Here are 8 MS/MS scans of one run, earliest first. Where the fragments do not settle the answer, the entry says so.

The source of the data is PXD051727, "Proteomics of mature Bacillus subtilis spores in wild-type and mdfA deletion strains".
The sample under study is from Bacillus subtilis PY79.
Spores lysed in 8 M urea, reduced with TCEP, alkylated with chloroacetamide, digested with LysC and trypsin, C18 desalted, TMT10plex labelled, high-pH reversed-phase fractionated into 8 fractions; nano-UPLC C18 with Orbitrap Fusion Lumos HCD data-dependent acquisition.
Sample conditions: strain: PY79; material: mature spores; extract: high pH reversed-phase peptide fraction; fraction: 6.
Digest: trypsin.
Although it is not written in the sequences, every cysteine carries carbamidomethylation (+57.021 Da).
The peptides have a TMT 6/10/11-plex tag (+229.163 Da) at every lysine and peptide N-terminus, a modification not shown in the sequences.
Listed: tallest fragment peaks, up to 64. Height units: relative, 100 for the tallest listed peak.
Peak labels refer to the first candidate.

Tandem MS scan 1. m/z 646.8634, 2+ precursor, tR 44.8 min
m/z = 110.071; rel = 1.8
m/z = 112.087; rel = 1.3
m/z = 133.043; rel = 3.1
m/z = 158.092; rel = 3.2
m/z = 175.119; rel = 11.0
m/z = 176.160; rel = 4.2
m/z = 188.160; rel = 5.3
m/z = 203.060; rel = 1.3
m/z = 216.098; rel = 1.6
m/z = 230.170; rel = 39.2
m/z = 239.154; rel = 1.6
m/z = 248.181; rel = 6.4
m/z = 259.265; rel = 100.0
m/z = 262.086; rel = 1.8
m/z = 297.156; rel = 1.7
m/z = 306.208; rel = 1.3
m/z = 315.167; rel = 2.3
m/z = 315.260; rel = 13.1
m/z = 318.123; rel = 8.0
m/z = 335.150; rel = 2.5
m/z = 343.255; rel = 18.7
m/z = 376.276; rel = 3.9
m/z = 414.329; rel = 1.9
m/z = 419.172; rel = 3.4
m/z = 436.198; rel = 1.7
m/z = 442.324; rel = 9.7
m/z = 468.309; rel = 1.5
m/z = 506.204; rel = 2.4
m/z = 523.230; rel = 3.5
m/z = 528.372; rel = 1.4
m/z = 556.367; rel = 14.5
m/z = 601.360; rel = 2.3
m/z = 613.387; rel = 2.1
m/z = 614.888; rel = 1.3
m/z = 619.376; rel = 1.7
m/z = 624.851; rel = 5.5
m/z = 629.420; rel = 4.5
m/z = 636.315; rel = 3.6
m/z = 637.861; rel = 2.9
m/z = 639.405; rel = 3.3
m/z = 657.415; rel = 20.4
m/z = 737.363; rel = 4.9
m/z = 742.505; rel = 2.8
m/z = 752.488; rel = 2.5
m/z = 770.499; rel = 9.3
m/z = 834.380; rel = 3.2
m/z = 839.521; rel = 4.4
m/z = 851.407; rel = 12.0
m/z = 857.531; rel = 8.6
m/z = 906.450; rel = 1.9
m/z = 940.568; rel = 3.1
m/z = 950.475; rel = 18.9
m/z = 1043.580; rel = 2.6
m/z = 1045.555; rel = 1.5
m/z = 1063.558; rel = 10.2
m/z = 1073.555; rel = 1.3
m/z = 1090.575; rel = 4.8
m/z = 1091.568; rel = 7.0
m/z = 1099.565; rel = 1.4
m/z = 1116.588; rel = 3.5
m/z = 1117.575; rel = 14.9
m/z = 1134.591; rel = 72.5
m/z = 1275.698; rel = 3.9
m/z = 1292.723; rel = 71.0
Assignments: 175.119 (y1 +R) | 335.150 (y2 +C) | 436.198 (y3 +T) | 523.230 (y4 +S) | 636.315 (y5 +L) | 737.363 (y6 +T) | 851.407 (y7 +N) | 950.475 (y8 +V) | 343.255 (b1 +L) | 442.324 (b2 +V) | 556.367 (b3 +N) | 657.415 (b4 +T) | 770.499 (b5 +L) | 857.531 (b6 +S) | 158.092 (y1-NH3) | 318.123 (y2-NH3) | 419.172 (y3-NH3) | 506.204 (y4-NH3) | 834.380 (y7-NH3) | 639.405 (b4-H2O) | 752.488 (b5-H2O) | 839.521 (b6-H2O) | 940.568 (b7-H2O) | 315.260 (a1) | 414.329 (a2) | 528.372 (a3) | 629.420 (a4) | 742.505 (a5) | 637.861 (precursor-H2O++) | 1292.723 (precursor) | 297.156 (VNT-H2O internal) | 315.167 (VNT internal) | 112.087 (imm. R-NH3) | 133.043 (imm. C(cam)) | 230.170 (cleaved tag)
Proposed peptides:
#1 LVNTLSTCR - firm, 99%
PTMs: only the fixed ones
Bond coverage: 8 of 8
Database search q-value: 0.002
Neutral mass: 1291.712 Da
Peptide ends: one end was not made by the enzyme

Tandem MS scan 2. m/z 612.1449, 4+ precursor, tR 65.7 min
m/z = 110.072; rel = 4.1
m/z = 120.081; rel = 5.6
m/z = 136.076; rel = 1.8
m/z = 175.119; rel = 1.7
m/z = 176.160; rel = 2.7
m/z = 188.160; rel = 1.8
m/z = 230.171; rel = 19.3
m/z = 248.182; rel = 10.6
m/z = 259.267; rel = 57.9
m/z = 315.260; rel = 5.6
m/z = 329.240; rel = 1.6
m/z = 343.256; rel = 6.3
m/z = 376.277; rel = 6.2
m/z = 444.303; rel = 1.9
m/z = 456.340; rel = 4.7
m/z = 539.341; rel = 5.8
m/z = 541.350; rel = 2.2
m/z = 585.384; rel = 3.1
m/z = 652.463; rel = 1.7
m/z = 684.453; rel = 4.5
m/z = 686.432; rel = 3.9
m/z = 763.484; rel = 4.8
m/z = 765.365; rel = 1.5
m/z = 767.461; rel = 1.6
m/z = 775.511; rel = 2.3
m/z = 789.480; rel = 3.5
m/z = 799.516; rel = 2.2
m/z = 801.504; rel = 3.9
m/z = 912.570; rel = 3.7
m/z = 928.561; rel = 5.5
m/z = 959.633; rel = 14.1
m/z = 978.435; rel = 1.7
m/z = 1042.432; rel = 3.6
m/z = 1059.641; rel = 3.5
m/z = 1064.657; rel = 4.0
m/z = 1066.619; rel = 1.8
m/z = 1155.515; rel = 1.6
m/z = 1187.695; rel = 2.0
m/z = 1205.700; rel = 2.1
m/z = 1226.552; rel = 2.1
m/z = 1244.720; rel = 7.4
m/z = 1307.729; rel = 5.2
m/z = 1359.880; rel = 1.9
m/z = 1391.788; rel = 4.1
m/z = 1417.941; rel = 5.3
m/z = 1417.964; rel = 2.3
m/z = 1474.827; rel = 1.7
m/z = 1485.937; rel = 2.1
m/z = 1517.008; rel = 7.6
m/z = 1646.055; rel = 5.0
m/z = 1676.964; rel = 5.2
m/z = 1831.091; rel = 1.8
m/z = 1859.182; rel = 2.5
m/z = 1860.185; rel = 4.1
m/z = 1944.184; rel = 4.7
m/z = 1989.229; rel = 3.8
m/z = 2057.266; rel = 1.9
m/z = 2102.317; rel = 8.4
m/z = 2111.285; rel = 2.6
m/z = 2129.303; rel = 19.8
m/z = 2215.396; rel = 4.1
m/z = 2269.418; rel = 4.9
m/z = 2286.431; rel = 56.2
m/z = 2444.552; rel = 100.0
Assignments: 376.277 (y1 +K) | 959.633 (y4 +PEK) | 1417.941 (y6 +TK) | 1517.008 (y7 +V) | 1646.055 (y8 +E) | 1860.185 (y10 +TL) | 1989.229 (y11 +E) | 2102.317 (y12 +I) | 343.256 (b1 +I) | 456.340 (b2 +I) | 585.384 (b3 +E) | 686.432 (b4 +T) | 799.516 (b5 +L) | 928.561 (b6 +E) | 1485.937 (b9 +VTK) | 315.260 (a1) | 2444.552 (precursor) | 230.171 (cleaved tag)
Proposed peptides:
#1 IIETLEVTKPEKK via the M+1 peak - firm, 99%
PTMs: only the fixed ones
Bond coverage: 9 of 12
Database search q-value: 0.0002
Neutral mass: 2444.550 Da (M+1 peak)

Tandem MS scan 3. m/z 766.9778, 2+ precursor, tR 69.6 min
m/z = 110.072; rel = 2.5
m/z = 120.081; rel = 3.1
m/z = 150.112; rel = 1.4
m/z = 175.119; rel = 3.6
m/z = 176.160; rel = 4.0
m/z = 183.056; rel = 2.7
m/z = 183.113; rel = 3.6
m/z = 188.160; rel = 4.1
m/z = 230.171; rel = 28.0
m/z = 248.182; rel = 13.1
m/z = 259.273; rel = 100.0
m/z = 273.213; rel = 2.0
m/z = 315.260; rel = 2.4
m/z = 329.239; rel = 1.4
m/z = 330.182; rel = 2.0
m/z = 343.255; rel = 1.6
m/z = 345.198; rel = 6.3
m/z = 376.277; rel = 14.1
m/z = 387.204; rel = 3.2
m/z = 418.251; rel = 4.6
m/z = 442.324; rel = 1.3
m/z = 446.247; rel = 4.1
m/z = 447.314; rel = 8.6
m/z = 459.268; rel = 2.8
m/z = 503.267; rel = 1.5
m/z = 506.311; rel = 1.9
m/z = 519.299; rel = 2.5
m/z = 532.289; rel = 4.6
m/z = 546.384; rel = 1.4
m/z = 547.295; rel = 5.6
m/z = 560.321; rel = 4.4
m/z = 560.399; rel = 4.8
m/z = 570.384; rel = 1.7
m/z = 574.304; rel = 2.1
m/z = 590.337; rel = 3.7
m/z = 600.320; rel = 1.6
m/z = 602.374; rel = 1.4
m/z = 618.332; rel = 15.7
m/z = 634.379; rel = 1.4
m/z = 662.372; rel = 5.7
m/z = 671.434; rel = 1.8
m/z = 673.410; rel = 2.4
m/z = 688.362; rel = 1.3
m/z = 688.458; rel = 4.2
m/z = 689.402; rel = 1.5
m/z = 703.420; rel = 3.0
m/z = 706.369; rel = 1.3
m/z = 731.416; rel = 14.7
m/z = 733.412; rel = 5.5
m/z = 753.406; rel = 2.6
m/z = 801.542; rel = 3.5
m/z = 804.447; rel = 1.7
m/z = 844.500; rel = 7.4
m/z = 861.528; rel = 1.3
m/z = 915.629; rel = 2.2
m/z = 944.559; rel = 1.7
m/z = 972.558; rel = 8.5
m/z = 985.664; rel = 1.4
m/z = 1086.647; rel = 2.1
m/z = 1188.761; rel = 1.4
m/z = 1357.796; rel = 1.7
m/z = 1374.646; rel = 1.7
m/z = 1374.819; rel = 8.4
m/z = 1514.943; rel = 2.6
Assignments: 376.277 (y1 +K) | 447.314 (y2 +A) | 560.399 (y3 +I) | 688.458 (y4 +Q) | 801.542 (y5 +L) | 985.664 (y7 +AL) | 345.198 (b1 +D) | 446.247 (b2 +T) | 547.295 (b3 +T) | 618.332 (b4 +A) | 731.416 (b5 +L) | 844.500 (b6 +L) | 972.558 (b7 +Q) | 671.434 (y4-NH3) | 600.320 (b4-H2O) | 418.251 (a2) | 519.299 (a3) | 590.337 (a4) | 703.420 (a5) | 944.559 (a7) | 230.171 (cleaved tag)
Proposed peptides:
#1 DTTALLQIAK via the M+1 peak - firm, 99%
PTMs: only the fixed ones
Bond coverage: 9 of 9
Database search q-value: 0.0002
Neutral mass: 1531.941 Da (M+1 peak)

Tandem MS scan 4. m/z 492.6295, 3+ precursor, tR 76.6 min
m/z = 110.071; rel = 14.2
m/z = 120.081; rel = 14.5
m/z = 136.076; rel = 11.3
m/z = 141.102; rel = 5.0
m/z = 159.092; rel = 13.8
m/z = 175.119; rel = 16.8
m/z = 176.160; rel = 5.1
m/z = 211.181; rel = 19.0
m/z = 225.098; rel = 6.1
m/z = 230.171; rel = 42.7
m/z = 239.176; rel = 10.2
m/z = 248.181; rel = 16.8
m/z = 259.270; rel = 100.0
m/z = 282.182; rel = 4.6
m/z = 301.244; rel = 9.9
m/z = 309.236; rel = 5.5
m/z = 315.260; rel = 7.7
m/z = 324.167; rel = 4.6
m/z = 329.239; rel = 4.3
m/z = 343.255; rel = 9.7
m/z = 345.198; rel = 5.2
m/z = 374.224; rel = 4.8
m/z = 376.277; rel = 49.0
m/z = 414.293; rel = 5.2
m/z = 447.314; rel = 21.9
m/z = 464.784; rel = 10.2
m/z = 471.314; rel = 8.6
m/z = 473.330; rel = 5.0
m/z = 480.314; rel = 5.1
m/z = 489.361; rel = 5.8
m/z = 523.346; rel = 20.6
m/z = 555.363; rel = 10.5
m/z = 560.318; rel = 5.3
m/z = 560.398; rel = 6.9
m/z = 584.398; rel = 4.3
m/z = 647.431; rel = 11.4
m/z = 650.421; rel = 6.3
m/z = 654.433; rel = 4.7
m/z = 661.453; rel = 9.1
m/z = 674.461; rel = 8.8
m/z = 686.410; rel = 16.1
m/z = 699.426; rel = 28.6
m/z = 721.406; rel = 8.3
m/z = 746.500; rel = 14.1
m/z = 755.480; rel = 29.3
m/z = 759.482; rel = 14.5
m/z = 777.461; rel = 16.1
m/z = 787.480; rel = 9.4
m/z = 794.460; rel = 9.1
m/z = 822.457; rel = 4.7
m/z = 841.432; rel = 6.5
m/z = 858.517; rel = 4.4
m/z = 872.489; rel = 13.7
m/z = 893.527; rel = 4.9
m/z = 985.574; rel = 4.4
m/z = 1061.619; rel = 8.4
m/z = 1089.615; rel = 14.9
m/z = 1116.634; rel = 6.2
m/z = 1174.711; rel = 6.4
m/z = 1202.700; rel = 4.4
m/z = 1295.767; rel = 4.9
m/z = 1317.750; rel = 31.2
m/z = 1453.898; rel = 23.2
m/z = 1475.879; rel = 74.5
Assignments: 175.119 (y1 +R) | 555.363 (y5) | 654.433 (y6 +V) | 755.480 (y7 +T) | 343.255 (b1 +L) | 414.293 (b2 +A) | 471.314 (b3 +G) | 584.398 (b4 +L) | 721.406 (b5 +D[+21.9819]) | 822.457 (b6 +T) | 1089.615 (b9 +VPA) | 1202.700 (b10 +I) | 315.260 (a1) | 794.460 (a6) | 1061.619 (a9) | 1174.711 (a10) | 1475.879 (precursor) | 230.171 (cleaved tag)
Proposed peptides:
#1 LAGLDTVPAIVR with a sodium ion in place of a proton (+21.982 Da); the site is not settled - tentative, 40%
Neutral mass: 1474.867 Da

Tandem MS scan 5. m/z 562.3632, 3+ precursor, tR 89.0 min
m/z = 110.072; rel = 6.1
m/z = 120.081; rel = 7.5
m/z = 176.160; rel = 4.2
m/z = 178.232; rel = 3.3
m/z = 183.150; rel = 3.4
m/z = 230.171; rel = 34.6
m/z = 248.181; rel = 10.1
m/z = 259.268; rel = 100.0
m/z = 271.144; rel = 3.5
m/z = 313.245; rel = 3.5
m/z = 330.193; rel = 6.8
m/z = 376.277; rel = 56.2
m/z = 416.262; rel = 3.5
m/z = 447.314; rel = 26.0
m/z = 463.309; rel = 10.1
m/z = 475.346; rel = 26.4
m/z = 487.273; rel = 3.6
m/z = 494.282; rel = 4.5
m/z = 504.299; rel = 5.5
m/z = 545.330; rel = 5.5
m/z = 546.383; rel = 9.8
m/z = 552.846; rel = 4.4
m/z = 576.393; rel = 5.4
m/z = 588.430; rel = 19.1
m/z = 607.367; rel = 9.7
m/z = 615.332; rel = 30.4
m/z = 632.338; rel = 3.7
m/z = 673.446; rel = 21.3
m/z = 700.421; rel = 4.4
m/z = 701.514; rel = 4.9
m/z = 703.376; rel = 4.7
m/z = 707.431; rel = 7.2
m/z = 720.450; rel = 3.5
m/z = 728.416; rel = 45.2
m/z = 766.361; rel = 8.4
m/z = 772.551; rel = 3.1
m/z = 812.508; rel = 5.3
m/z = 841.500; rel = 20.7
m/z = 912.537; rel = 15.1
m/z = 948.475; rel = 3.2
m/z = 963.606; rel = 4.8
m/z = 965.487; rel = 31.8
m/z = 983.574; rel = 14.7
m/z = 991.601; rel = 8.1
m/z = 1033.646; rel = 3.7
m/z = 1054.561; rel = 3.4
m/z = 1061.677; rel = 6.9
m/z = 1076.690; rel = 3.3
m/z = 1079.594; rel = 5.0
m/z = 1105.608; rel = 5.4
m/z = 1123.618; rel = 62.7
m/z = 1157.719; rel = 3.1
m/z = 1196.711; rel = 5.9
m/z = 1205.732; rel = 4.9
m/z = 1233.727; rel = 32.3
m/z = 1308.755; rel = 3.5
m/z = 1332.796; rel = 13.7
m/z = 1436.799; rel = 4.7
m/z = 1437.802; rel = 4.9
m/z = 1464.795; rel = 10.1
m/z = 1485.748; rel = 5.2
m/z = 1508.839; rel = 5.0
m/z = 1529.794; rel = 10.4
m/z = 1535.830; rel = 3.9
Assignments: 376.277 (y1 +K) | 475.346 (y2 +V) | 588.430 (y3 +I) | 701.514 (y4 +I) | 772.551 (y5 +A) | 487.273 (b2 +EQ) | 615.332 (b3 +Q) | 728.416 (b4 +L) | 841.500 (b5 +L) | 912.537 (b6 +A) | 983.574 (b7 +A) | 700.421 (a4) | 230.171 (cleaved tag)
Proposed peptides:
#1 EQQLLAAIIVK via the M+1 peak - firm, 99%
PTMs: only the fixed ones
Bond coverage: 9 of 10
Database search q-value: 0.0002
Neutral mass: 1684.068 Da (M+1 peak)

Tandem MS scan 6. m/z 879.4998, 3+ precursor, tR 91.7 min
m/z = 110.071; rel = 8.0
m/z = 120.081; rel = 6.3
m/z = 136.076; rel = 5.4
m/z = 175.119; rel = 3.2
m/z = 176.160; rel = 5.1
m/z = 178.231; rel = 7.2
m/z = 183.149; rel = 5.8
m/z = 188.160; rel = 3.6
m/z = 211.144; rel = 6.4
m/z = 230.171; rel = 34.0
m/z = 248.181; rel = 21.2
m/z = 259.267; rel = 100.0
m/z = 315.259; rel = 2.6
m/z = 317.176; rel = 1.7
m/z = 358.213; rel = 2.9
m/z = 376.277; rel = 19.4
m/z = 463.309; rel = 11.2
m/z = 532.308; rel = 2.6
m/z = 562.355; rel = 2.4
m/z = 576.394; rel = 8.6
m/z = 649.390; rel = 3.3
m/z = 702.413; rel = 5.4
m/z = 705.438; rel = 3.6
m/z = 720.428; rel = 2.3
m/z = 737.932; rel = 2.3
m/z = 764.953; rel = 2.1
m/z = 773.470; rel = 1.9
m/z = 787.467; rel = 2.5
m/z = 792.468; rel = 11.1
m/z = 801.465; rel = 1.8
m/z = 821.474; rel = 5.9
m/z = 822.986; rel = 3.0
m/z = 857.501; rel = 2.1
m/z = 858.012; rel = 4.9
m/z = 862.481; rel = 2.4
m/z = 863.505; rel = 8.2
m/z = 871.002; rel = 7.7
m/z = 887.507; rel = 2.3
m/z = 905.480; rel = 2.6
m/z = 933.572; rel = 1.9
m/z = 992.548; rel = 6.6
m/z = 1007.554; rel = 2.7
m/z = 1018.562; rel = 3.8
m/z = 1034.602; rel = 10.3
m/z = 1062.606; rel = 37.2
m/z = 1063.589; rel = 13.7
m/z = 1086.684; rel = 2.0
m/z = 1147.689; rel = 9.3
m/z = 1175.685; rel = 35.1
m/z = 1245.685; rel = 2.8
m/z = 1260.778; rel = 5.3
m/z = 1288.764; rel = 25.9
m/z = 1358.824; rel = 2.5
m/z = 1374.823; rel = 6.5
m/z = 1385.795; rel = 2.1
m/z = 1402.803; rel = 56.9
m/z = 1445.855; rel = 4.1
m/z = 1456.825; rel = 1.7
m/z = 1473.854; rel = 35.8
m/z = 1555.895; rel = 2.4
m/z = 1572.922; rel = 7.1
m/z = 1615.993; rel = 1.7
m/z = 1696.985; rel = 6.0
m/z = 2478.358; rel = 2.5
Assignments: 376.277 (y1 +K) | 463.309 (y2 +S) | 576.394 (y3 +L) | 705.438 (y4 +E) | 792.468 (y5 +S) | 863.505 (y6 +A) | 992.548 (y7 +E) | 1063.589 (y8 +A) | 933.572 (b4) | 1062.606 (b5 +E) | 1175.685 (b6 +L) | 1288.764 (b7 +I) | 702.413 (b8++ +N[+0.9840]) | 737.932 (b9++ +A) | 787.467 (b10++ +V) | 822.986 (b11++ +A) | 887.507 (b12++ +E) | 1385.795 (b8-H2O) | 1456.825 (b9-H2O) | 1555.895 (b10-H2O) | 1147.689 (a6) | 1260.778 (a7) | 230.171 (cleaved tag)
Proposed peptides:
#1 MNKTELIN[+0.9840]AVAEASELSK - fair, 65%
#2 MNKTELINAVAEASELSK via the M+1 peak - speculative, 20%
Neutral mass: 2635.478 Da

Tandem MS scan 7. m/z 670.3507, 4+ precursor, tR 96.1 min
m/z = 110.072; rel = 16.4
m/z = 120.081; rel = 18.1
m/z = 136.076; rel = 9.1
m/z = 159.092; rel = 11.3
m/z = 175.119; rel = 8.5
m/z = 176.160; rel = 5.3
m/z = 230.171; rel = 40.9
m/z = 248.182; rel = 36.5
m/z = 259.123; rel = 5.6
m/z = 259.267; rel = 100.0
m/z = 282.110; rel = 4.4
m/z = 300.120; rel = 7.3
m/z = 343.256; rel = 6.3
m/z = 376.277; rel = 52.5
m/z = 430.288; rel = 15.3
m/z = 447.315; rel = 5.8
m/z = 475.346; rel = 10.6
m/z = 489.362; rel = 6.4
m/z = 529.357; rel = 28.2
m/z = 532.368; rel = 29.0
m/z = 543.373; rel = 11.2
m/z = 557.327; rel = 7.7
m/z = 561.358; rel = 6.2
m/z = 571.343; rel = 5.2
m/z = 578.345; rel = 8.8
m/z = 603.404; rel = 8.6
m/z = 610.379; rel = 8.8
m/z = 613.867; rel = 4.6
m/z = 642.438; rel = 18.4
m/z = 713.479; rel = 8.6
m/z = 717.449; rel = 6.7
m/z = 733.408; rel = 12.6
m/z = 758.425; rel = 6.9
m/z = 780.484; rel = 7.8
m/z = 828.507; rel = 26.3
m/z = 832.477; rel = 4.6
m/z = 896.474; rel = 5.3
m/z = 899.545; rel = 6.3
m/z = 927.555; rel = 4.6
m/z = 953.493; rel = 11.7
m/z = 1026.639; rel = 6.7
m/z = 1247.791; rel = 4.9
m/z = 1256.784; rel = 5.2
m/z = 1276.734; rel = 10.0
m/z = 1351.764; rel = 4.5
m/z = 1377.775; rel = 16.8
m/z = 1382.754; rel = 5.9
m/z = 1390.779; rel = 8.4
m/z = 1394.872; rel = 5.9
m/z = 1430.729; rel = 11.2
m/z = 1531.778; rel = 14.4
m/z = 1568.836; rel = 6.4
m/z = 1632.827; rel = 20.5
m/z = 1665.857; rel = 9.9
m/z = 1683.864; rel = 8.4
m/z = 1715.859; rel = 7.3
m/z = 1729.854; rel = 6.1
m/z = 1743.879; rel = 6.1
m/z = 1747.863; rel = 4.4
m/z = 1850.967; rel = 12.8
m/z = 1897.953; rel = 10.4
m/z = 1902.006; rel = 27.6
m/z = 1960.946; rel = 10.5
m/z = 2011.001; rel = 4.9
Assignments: none
Proposed peptides: no confident match
Neutral mass: 2677.374 Da

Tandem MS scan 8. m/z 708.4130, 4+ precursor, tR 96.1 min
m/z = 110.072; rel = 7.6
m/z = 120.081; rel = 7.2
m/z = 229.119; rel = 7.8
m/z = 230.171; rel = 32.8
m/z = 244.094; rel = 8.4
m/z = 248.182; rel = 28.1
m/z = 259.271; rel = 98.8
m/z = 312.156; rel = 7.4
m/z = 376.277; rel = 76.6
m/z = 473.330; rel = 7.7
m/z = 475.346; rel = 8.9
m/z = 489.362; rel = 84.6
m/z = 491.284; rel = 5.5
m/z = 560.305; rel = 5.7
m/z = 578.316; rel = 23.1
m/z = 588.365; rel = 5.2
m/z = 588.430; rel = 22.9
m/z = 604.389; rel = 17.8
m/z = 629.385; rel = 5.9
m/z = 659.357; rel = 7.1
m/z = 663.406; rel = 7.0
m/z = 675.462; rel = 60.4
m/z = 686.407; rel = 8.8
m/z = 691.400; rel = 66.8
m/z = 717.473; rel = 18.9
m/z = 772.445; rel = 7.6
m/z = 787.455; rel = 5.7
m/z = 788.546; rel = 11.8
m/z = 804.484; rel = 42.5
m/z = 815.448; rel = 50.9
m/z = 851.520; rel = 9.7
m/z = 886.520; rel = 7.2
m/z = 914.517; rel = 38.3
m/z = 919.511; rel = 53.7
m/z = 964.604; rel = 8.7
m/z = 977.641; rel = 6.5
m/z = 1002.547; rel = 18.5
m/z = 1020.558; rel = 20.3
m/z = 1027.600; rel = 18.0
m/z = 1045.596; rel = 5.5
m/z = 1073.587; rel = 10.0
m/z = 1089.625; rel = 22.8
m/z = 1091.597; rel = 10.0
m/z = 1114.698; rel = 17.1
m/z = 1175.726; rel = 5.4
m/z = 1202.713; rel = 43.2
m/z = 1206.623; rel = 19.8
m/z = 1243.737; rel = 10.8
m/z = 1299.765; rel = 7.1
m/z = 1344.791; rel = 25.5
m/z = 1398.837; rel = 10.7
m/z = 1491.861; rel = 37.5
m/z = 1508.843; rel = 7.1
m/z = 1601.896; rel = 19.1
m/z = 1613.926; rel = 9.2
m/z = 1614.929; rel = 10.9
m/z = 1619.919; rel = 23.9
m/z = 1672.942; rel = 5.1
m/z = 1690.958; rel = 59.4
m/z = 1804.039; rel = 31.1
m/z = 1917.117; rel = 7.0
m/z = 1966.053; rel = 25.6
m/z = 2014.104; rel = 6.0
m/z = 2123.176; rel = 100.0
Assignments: 376.277 (y1 +K) | 489.362 (y2 +L) | 604.389 (y3 +D) | 717.473 (y4 +I) | 1089.625 (b8) | 1202.713 (b9 +L) | 1299.765 (b10 +P) | 1398.837 (b11 +V) | 1613.926 (b13 +TN) | 120.081 (imm. F) | 230.171 (cleaved tag) | 1614.929 (b13 13C)
Proposed peptides:
#1 RGVEFLTGLPVTNVEGNVIDLK via the M+2 peak - fair, 80%
#2 RGVEFLTGLPVTNVEGN[+0.9840]VIDLK via the M+1 peak - speculative, 5%
Neutral mass: 2829.623 Da (M+2 peak)